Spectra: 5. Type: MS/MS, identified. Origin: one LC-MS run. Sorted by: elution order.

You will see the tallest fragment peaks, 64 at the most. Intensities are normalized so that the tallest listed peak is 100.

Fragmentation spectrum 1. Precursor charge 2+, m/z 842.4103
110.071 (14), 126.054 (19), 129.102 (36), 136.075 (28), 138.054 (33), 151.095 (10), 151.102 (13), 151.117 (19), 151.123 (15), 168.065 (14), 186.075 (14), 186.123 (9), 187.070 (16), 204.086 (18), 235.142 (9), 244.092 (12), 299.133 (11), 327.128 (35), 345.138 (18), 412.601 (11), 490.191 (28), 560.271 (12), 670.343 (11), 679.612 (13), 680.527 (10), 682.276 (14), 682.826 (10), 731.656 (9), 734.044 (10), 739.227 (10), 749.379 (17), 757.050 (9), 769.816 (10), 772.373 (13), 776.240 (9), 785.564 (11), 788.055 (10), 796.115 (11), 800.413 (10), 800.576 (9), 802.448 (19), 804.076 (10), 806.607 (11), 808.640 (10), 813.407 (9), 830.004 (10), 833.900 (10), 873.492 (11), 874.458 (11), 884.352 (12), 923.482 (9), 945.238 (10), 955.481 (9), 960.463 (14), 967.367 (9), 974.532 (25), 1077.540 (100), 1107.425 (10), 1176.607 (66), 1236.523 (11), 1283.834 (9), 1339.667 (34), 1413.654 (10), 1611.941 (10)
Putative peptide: DAGTYVCTATNRQGKV (confidence 99%)
PTMs: none
Calculated mass: 1682.8046 Da
Bonds covered: 8 of 15
Source protein: Basement membrane-specific heparan sulfate proteoglycan core protein (HSPG2, P98160)
Fragment matches:
110.071 14 unassigned
126.054 19 unassigned
129.102 36 unassigned
136.075 28 immonium Y
138.054 33 unassigned
151.095 10 unassigned
151.102 13 unassigned
151.117 19 unassigned
151.123 15 unassigned
168.065 14 unassigned
186.075 14 unassigned
186.123 9 int GK
187.070 16 b2
204.086 18 unassigned
235.142 9 unassigned
244.092 12 b3
299.133 11 unassigned
327.128 35 b4-H2O
345.138 18 b4
412.601 11 unassigned
490.191 28 b5-H2O
560.271 12 unassigned
670.343 11 y12²⁺
679.612 13 unassigned
680.527 10 unassigned
682.276 14 unassigned
682.826 10 unassigned
731.656 9 unassigned
734.044 10 unassigned
739.227 10 unassigned
749.379 17 y14²⁺
757.050 9 unassigned
769.816 10 unassigned
772.373 13 unassigned
776.240 9 unassigned
785.564 11 unassigned
788.055 10 unassigned
796.115 11 unassigned
800.413 10 unassigned
800.576 9 unassigned
802.448 19 y7
804.076 10 unassigned
806.607 11 unassigned
808.640 10 unassigned
813.407 9 unassigned
830.004 10 unassigned
833.900 10 precursor-NH3²⁺
873.492 11 y8
874.458 11 unassigned
884.352 12 unassigned
923.482 9 unassigned
945.238 10 unassigned
955.481 9 unassigned
960.463 14 unassigned
967.367 9 unassigned
974.532 25 y9
1077.540 100 y10
1107.425 10 unassigned
1176.607 66 y11
1236.523 11 b12-NH3
1283.834 9 unassigned
1339.667 34 y12
1413.654 10 unassigned
1611.941 10 unassigned

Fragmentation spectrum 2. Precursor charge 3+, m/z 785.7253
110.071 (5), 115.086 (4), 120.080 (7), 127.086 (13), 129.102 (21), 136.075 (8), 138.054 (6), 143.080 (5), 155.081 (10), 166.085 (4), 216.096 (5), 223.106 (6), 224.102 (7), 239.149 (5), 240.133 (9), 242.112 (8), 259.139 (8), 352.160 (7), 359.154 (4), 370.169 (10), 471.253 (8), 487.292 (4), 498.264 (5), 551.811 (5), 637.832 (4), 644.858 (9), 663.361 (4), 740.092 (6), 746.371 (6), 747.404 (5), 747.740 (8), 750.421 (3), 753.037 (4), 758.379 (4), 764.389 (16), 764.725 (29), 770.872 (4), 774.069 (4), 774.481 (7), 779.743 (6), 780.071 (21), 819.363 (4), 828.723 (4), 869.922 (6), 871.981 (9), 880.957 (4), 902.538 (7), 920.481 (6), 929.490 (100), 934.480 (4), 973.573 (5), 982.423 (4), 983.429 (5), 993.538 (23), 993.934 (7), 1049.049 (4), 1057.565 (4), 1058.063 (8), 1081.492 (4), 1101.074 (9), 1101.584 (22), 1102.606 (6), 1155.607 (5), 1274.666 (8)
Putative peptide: VGM(+15.99)GQKDSYVGDEAQSKRGILT (confidence 90%)
PTMs: oxidation on M3
Calculated mass: 2354.1536 Da
Bonds covered: 8 of 21
Fragment matches:
110.071 5 unassigned
115.086 4 unassigned
120.080 7 unassigned
127.086 13 unassigned
129.102 21 a2
136.075 8 immonium Y
138.054 6 unassigned
143.080 5 unassigned
155.081 10 unassigned
166.085 4 unassigned
216.096 5 unassigned
223.106 6 unassigned
224.102 7 unassigned
239.149 5 unassigned
240.133 9 b3-CH4SO
242.112 8 unassigned
259.139 8 unassigned
352.160 7 unassigned
359.154 4 unassigned
370.169 10 unassigned
471.253 8 unassigned
487.292 4 y9²⁺
498.264 5 unassigned
551.811 5 y10²⁺
637.832 4 y12²⁺
644.858 9 unassigned
663.361 4 unassigned
740.092 6 unassigned
746.371 6 unassigned
747.404 5 unassigned
747.740 8 unassigned
750.421 3 unassigned
753.037 4 unassigned
758.379 4 unassigned
764.389 16 precursor-CH4SO³⁺
764.725 29 precursor-CH4SO³⁺ M+1
770.872 4 unassigned
774.069 4 unassigned
774.481 7 y7
779.743 6 unassigned
780.071 21 unassigned
819.363 4 b8
828.723 4 unassigned
869.922 6 y16²⁺
871.981 9 unassigned
880.957 4 unassigned
902.538 7 y8
920.481 6 unassigned
929.490 100 unassigned
934.480 4 unassigned
973.573 5 y9
982.423 4 b9
983.429 5 b9 M+1
993.538 23 unassigned
993.934 7 unassigned
1049.049 4 unassigned
1057.565 4 unassigned
1058.063 8 unassigned
1081.492 4 b10
1101.074 9 unassigned
1101.584 22 unassigned
1102.606 6 y10
1155.607 5 unassigned
1274.666 8 y12

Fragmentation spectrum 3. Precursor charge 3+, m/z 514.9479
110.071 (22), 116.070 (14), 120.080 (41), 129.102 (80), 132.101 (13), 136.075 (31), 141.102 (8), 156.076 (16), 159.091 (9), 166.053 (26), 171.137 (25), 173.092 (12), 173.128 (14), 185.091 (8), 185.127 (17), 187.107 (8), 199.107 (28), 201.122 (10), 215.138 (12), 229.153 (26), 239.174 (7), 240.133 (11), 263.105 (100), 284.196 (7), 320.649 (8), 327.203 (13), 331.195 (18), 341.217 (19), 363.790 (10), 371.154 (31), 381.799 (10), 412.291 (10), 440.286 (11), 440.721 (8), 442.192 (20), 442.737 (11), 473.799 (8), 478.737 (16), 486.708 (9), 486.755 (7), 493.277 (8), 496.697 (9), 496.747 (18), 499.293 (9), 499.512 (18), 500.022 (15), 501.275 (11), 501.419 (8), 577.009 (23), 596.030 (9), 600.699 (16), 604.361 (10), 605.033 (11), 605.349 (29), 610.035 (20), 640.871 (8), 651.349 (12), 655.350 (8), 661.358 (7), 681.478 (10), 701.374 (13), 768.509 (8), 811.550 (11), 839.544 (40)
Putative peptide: AKRVIISAPSADAPM(+15.99) (confidence 90%)
PTMs: oxidation on M15
Calculated mass: 1541.8236 Da
Bonds covered: 6 of 14
Source protein: Glyceraldehyde-3-phosphate dehydrogenase (GAPDH, P04406)
Fragment matches:
110.071 22 unassigned
116.070 14 unassigned
120.080 41 unassigned
129.102 80 unassigned
132.101 13 unassigned
136.075 31 unassigned
141.102 8 unassigned
156.076 16 unassigned
159.091 9 unassigned
166.053 26 y1
171.137 25 unassigned
173.092 12 unassigned
173.128 14 unassigned
185.091 8 unassigned
185.127 17 unassigned
187.107 8 unassigned
199.107 28 y2-CH4SO
201.122 10 unassigned
215.138 12 unassigned
229.153 26 unassigned
239.174 7 unassigned
240.133 11 unassigned
263.105 100 y2
284.196 7 unassigned
320.649 8 unassigned
327.203 13 unassigned
331.195 18 unassigned
341.217 19 unassigned
363.790 10 unassigned
371.154 31 int PSAD
381.799 10 unassigned
412.291 10 unassigned
440.286 11 unassigned
440.721 8 unassigned
442.192 20 int PSADA
442.737 11 unassigned
473.799 8 unassigned
478.737 16 unassigned
486.708 9 unassigned
486.755 7 unassigned
493.277 8 unassigned
496.697 9 unassigned
496.747 18 unassigned
499.293 9 unassigned
499.512 18 unassigned
500.022 15 unassigned
501.275 11 unassigned
501.419 8 unassigned
577.009 23 unassigned
596.030 9 unassigned
600.699 16 unassigned
604.361 10 unassigned
605.033 11 unassigned
605.349 29 b12²⁺
610.035 20 unassigned
640.871 8 b13²⁺
651.349 12 unassigned
655.350 8 unassigned
661.358 7 unassigned
681.478 10 b6
701.374 13 unassigned
768.509 8 b7
811.550 11 a8
839.544 40 b8

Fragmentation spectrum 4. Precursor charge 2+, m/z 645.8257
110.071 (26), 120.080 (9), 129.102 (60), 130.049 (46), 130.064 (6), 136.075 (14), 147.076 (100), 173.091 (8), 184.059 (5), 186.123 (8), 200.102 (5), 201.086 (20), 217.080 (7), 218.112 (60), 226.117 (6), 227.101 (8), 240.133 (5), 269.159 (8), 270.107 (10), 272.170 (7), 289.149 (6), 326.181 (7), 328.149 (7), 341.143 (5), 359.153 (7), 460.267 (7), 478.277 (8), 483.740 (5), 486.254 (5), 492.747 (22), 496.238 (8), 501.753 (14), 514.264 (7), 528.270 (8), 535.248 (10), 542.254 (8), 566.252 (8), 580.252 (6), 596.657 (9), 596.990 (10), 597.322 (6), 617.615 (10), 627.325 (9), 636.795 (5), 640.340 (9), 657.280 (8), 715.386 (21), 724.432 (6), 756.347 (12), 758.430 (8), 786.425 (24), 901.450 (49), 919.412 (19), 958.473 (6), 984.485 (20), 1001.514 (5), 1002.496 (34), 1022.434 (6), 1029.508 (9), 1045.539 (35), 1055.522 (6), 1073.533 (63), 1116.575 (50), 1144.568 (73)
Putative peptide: LRSWTAADTAAQ (confidence 99%)
PTMs: none
Calculated mass: 1289.6364 Da
Bonds covered: 6 of 11
Fragment matches:
110.071 26 unassigned
120.080 9 unassigned
129.102 60 unassigned
130.049 46 y1-NH3
130.064 6 unassigned
136.075 14 unassigned
147.076 100 y1
173.091 8 int TA
184.059 5 unassigned
186.123 8 unassigned
200.102 5 y2-H2O
201.086 20 y2-NH3
217.080 7 int DT
218.112 60 y2
226.117 6 unassigned
227.101 8 unassigned
240.133 5 unassigned
269.159 8 unassigned
270.107 10 unassigned
272.170 7 unassigned
289.149 6 y3
326.181 7 unassigned
328.149 7 unassigned
341.143 5 unassigned
359.153 7 int TAAD
460.267 7 unassigned
478.277 8 unassigned
483.740 5 unassigned
486.254 5 unassigned
492.747 22 b9-H2O²⁺
496.238 8 unassigned
501.753 14 b9²⁺
514.264 7 unassigned
528.270 8 b10-H2O²⁺
535.248 10 unassigned
542.254 8 unassigned
566.252 8 unassigned
580.252 6 unassigned
596.657 9 unassigned
596.990 10 unassigned
597.322 6 unassigned
617.615 10 unassigned
627.325 9 b5-NH3
636.795 5 unassigned
640.340 9 unassigned
657.280 8 unassigned
715.386 21 b6
724.432 6 unassigned
756.347 12 unassigned
758.430 8 a7
786.425 24 b7
901.450 49 b8
919.412 19 unassigned
958.473 6 unassigned
984.485 20 b9-H2O
1001.514 5 unassigned
1002.496 34 b9
1022.434 6 unassigned
1029.508 9 unassigned
1045.539 35 a10
1055.522 6 b10-H2O
1073.533 63 b10
1116.575 50 a11
1144.568 73 b11

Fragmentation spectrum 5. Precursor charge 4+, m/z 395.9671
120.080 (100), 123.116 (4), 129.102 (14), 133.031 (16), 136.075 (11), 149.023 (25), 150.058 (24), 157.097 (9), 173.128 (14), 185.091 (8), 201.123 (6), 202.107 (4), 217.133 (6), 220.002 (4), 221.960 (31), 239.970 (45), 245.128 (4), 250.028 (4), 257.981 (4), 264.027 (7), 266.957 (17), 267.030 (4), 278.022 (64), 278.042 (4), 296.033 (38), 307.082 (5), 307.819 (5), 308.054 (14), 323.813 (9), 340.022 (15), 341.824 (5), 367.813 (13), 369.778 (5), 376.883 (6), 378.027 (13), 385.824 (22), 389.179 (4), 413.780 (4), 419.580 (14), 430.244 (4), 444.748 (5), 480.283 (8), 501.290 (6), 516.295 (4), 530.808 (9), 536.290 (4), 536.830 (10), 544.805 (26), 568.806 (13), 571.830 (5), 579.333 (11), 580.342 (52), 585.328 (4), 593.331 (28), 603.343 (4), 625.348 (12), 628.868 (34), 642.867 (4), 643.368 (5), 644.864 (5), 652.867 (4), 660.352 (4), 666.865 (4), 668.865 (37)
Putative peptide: FPSIVGRPRHQGVM (confidence 90%)
PTMs: none
Calculated mass: 1579.8406 Da
Bonds covered: 5 of 13
Fragment matches:
120.080 100 immonium F
123.116 4 unassigned
129.102 14 unassigned
133.031 16 unassigned
136.075 11 unassigned
149.023 25 unassigned
150.058 24 y1
157.097 9 unassigned
173.128 14 unassigned
185.091 8 unassigned
201.123 6 unassigned
202.107 4 unassigned
217.133 6 a2
220.002 4 unassigned
221.960 31 unassigned
239.970 45 unassigned
245.128 4 b2
250.028 4 unassigned
257.981 4 unassigned
264.027 7 unassigned
266.957 17 unassigned
267.030 4 unassigned
278.022 64 unassigned
278.042 4 unassigned
296.033 38 unassigned
307.082 5 unassigned
307.819 5 unassigned
308.054 14 unassigned
323.813 9 unassigned
340.022 15 unassigned
341.824 5 unassigned
367.813 13 unassigned
369.778 5 unassigned
376.883 6 unassigned
378.027 13 unassigned
385.824 22 unassigned
389.179 4 unassigned
413.780 4 unassigned
419.580 14 unassigned
430.244 4 unassigned
444.748 5 unassigned
480.283 8 unassigned
501.290 6 unassigned
516.295 4 unassigned
530.808 9 unassigned
536.290 4 unassigned
536.830 10 unassigned
544.805 26 unassigned
568.806 13 y10²⁺
571.830 5 unassigned
579.333 11 unassigned
580.342 52 unassigned
585.328 4 unassigned
593.331 28 unassigned
603.343 4 unassigned
625.348 12 y11²⁺
628.868 34 unassigned
642.867 4 unassigned
643.368 5 unassigned
644.864 5 unassigned
652.867 4 unassigned
660.352 4 y12-NH3²⁺
666.865 4 b12²⁺
668.865 37 y12²⁺

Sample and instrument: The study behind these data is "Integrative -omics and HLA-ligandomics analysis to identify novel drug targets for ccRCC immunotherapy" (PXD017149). Sampled organism(s): Homo sapiens. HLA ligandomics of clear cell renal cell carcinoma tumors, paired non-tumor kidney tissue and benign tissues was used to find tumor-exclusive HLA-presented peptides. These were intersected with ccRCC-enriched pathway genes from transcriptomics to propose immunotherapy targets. Sample conditions: material: tumor tissue; clinical group: clear cell renal cell carcinoma; extract: HLA class II peptides (Tü39 and L243 immunoprecipitation). No protease step here; the peptides were measured undigested. Fragmentation: HCD; instrument: LTQ Orbitrap.